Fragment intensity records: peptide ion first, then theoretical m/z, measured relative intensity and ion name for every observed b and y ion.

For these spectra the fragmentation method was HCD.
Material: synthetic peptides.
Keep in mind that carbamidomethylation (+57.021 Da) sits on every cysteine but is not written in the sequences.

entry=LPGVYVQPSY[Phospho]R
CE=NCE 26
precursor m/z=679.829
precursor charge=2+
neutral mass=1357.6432
mz=623.29 | int=1.000 | assignment=y10(2+)
mz=992.42 | int=0.570 | assignment=y7
mz=602.23 | int=0.490 | assignment=y4
mz=829.36 | int=0.300 | assignment=y6
mz=367.23 | int=0.230 | assignment=b4
mz=1148.51 | int=0.210 | assignment=y9
mz=730.29 | int=0.160 | assignment=y5
mz=757.42 | int=0.140 | assignment=b7
mz=629.37 | int=0.110 | assignment=b6
mz=530.30 | int=0.100 | assignment=b5
mz=268.17 | int=0.080 | assignment=b3
mz=211.14 | int=0.070 | assignment=b2
mz=1091.49 | int=0.050 | assignment=y8
mz=175.12 | int=0.040 | assignment=y1
mz=1245.57 | int=0.040 | assignment=y10
mz=574.76 | int=0.030 | assignment=y9(2+)
$$$$

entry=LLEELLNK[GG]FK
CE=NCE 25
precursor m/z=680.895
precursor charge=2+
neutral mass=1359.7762
mz=1134.62 | int=1.000 | assignment=y8
mz=763.45 | int=0.900 | assignment=y5
mz=650.36 | int=0.850 | assignment=y4
mz=227.18 | int=0.720 | assignment=b2
mz=567.81 | int=0.640 | assignment=y8(2+)
mz=1005.57 | int=0.570 | assignment=y7
mz=876.53 | int=0.460 | assignment=y6
mz=485.26 | int=0.450 | assignment=b4
mz=598.34 | int=0.440 | assignment=b5
mz=624.35 | int=0.390 | assignment=y9(2+)
mz=356.22 | int=0.290 | assignment=b3
mz=294.18 | int=0.230 | assignment=y2
mz=711.43 | int=0.210 | assignment=b6
mz=536.32 | int=0.190 | assignment=y3
mz=147.11 | int=0.170 | assignment=y1
mz=1214.68 | int=0.150 | assignment=b9
mz=1067.61 | int=0.130 | assignment=b8
mz=1247.70 | int=0.060 | assignment=y9
mz=825.47 | int=0.050 | assignment=b7
mz=503.29 | int=0.030 | assignment=y7(2+)
mz=438.77 | int=0.020 | assignment=y6(2+)
$$$$

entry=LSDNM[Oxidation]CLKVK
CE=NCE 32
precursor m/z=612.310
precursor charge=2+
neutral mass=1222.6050
mz=555.77 | int=1.000 | assignment=y9(2+)
mz=147.11 | int=0.450 | assignment=y1
mz=246.18 | int=0.410 | assignment=y2
mz=512.25 | int=0.380 | assignment=y8(2+)
mz=1023.50 | int=0.350 | assignment=y8
mz=454.74 | int=0.310 | assignment=y7(2+)
mz=1110.53 | int=0.280 | assignment=y9
mz=374.28 | int=0.270 | assignment=y3
mz=647.39 | int=0.250 | assignment=y5
mz=201.12 | int=0.240 | assignment=b2
mz=908.47 | int=0.200 | assignment=y7
mz=794.43 | int=0.140 | assignment=y6
mz=1077.51 | int=0.100 | assignment=b9
mz=487.36 | int=0.090 | assignment=y4
mz=737.26 | int=0.080 | assignment=b6
mz=850.34 | int=0.070 | assignment=b7
mz=577.23 | int=0.060 | assignment=b5
mz=316.15 | int=0.050 | assignment=b3
mz=978.44 | int=0.050 | assignment=b8
mz=397.72 | int=0.040 | assignment=y6(2+)
mz=430.19 | int=0.040 | assignment=b4
$$$$

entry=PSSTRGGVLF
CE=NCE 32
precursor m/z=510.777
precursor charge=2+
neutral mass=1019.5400
mz=742.38 | int=1.000 | assignment=b8
mz=923.49 | int=0.960 | assignment=y9
mz=166.09 | int=0.620 | assignment=y1
mz=836.46 | int=0.490 | assignment=y8
mz=855.47 | int=0.410 | assignment=b9
mz=371.70 | int=0.330 | assignment=b8(2+)
mz=279.17 | int=0.200 | assignment=y2
mz=185.09 | int=0.150 | assignment=b2
mz=428.24 | int=0.140 | assignment=b9(2+)
mz=643.32 | int=0.140 | assignment=b7
mz=322.16 | int=0.080 | assignment=b7(2+)
mz=749.43 | int=0.070 | assignment=y7
mz=529.27 | int=0.050 | assignment=b5
mz=648.38 | int=0.020 | assignment=y6
mz=586.29 | int=0.010 | assignment=b6
$$$$

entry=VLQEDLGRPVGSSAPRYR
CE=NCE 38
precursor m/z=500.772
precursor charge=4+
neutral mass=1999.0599
mz=472.60 | int=1.000 | assignment=y13(3+)
mz=596.64 | int=0.828 | assignment=y16(3+)
mz=545.29 | int=0.781 | assignment=y10(2+)
mz=553.96 | int=0.594 | assignment=y15(3+)
mz=585.29 | int=0.422 | assignment=b5
mz=510.94 | int=0.391 | assignment=y14(3+)
mz=634.34 | int=0.375 | assignment=y17(3+)
mz=434.91 | int=0.234 | assignment=y12(3+)
mz=213.16 | int=0.203 | assignment=b2
mz=175.12 | int=0.172 | assignment=y1
mz=708.40 | int=0.172 | assignment=y13(2+)
mz=447.23 | int=0.156 | assignment=y8(2+)
mz=830.43 | int=0.156 | assignment=y15(2+)
mz=765.91 | int=0.141 | assignment=y14(2+)
mz=296.17 | int=0.094 | assignment=y4(2+)
mz=338.18 | int=0.078 | assignment=y2
mz=651.85 | int=0.078 | assignment=y12(2+)
mz=496.77 | int=0.062 | assignment=y9(2+)
mz=331.69 | int=0.047 | assignment=y5(2+)
mz=375.21 | int=0.047 | assignment=y6(2+)
mz=749.41 | int=0.047 | assignment=y6
mz=893.46 | int=0.047 | assignment=y8
mz=894.46 | int=0.047 | assignment=y16(2+)
mz=363.86 | int=0.031 | assignment=y10(3+)
mz=418.72 | int=0.031 | assignment=y7(2+)
mz=1089.58 | int=0.031 | assignment=y10
mz=341.22 | int=0.016 | assignment=b3
mz=415.90 | int=0.016 | assignment=y11(3+)
mz=836.44 | int=0.016 | assignment=y7
$$$$

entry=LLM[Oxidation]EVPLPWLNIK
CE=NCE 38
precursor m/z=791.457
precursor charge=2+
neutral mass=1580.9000
mz=770.46 | int=1.000 | assignment=y6
mz=980.59 | int=0.730 | assignment=y8
mz=487.32 | int=0.280 | assignment=y4
mz=503.25 | int=0.270 | assignment=b4
mz=227.18 | int=0.220 | assignment=b2
mz=374.21 | int=0.210 | assignment=b3
mz=374.24 | int=0.150 | assignment=y3
mz=147.11 | int=0.090 | assignment=y1
mz=1079.66 | int=0.090 | assignment=y9
mz=673.40 | int=0.070 | assignment=y5
mz=260.20 | int=0.060 | assignment=y2
mz=883.54 | int=0.060 | assignment=y7
mz=602.32 | int=0.030 | assignment=b5
mz=1208.70 | int=0.030 | assignment=y10
$$$$

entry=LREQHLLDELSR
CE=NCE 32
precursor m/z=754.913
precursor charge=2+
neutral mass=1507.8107
mz=504.28 | int=1.000 | assignment=y4
mz=1005.55 | int=0.960 | assignment=b8
mz=175.12 | int=0.360 | assignment=y1
mz=567.80 | int=0.300 | assignment=b9(2+)
mz=375.24 | int=0.230 | assignment=y3
mz=732.39 | int=0.230 | assignment=y6
mz=1239.63 | int=0.220 | assignment=y10
mz=845.47 | int=0.200 | assignment=y7
mz=619.30 | int=0.190 | assignment=y5
mz=1134.59 | int=0.180 | assignment=b9
mz=503.28 | int=0.170 | assignment=b8(2+)
mz=982.53 | int=0.170 | assignment=y8
mz=664.35 | int=0.130 | assignment=b5
mz=1110.59 | int=0.130 | assignment=y9
mz=270.19 | int=0.110 | assignment=b2
mz=777.44 | int=0.110 | assignment=b6
mz=399.24 | int=0.100 | assignment=b3
mz=624.34 | int=0.100 | assignment=b10(2+)
mz=527.29 | int=0.090 | assignment=b4
mz=667.86 | int=0.090 | assignment=b11(2+)
mz=890.52 | int=0.090 | assignment=b7
mz=1334.71 | int=0.090 | assignment=b11
mz=262.15 | int=0.070 | assignment=y2
mz=445.76 | int=0.050 | assignment=b7(2+)
mz=698.37 | int=0.050 | assignment=y11(2+)
mz=389.22 | int=0.040 | assignment=b6(2+)
mz=620.32 | int=0.040 | assignment=y10(2+)
mz=1247.67 | int=0.040 | assignment=b10
mz=491.77 | int=0.020 | assignment=y8(2+)
$$$$

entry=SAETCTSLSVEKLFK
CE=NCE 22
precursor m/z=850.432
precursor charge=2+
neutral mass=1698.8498
mz=706.88 | int=1.000 | assignment=y12(2+)
mz=771.40 | int=0.740 | assignment=y13(2+)
mz=1151.67 | int=0.340 | assignment=y10
mz=294.18 | int=0.320 | assignment=y2
mz=1050.62 | int=0.320 | assignment=y9
mz=1311.70 | int=0.290 | assignment=y11
mz=147.11 | int=0.230 | assignment=y1
mz=1406.68 | int=0.210 | assignment=b13
mz=963.59 | int=0.180 | assignment=y8
mz=1412.75 | int=0.180 | assignment=y12
mz=1553.75 | int=0.170 | assignment=b14
mz=535.36 | int=0.150 | assignment=y4
mz=389.17 | int=0.140 | assignment=b4
mz=288.12 | int=0.130 | assignment=b3
mz=407.27 | int=0.130 | assignment=y3
mz=656.35 | int=0.130 | assignment=y11(2+)
mz=664.40 | int=0.130 | assignment=y5
mz=1165.50 | int=0.110 | assignment=b11
mz=159.08 | int=0.100 | assignment=b2
mz=806.92 | int=0.100 | assignment=y14(2+)
mz=777.38 | int=0.090 | assignment=b14(2+)
mz=737.28 | int=0.080 | assignment=b7
$$$$

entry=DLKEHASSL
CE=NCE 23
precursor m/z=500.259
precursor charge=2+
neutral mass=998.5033
mz=442.75 | int=1.000 | assignment=y8(2+)
mz=434.71 | int=0.540 | assignment=b8(2+)
mz=771.40 | int=0.500 | assignment=y7
mz=219.13 | int=0.400 | assignment=y2
mz=391.20 | int=0.360 | assignment=b7(2+)
mz=386.20 | int=0.340 | assignment=y7(2+)
mz=694.35 | int=0.330 | assignment=b6
mz=781.38 | int=0.290 | assignment=b7
mz=623.31 | int=0.240 | assignment=b5
mz=306.17 | int=0.180 | assignment=y3
mz=643.30 | int=0.180 | assignment=y6
mz=229.12 | int=0.170 | assignment=b2
mz=377.20 | int=0.160 | assignment=y4
mz=347.68 | int=0.090 | assignment=b6(2+)
mz=514.26 | int=0.090 | assignment=y5
mz=132.10 | int=0.080 | assignment=y1
mz=868.42 | int=0.070 | assignment=b8
mz=486.26 | int=0.060 | assignment=b4
mz=312.16 | int=0.030 | assignment=b5(2+)
mz=357.21 | int=0.020 | assignment=b3
$$$$

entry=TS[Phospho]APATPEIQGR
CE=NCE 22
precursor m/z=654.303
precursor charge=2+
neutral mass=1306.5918
mz=699.38 | int=1.000 | assignment=y6
mz=484.76 | int=0.740 | assignment=y9(2+)
mz=968.52 | int=0.520 | assignment=y9
mz=800.43 | int=0.200 | assignment=y7
mz=520.28 | int=0.150 | assignment=y10(2+)
mz=340.09 | int=0.120 | assignment=b3
mz=360.20 | int=0.070 | assignment=y3
mz=508.18 | int=0.060 | assignment=b5
mz=871.46 | int=0.060 | assignment=y8
mz=232.14 | int=0.050 | assignment=y2
mz=609.23 | int=0.050 | assignment=b6
mz=175.12 | int=0.040 | assignment=y1
mz=1039.55 | int=0.040 | assignment=y10
mz=473.28 | int=0.030 | assignment=y4
mz=269.05 | int=0.020 | assignment=b2
$$$$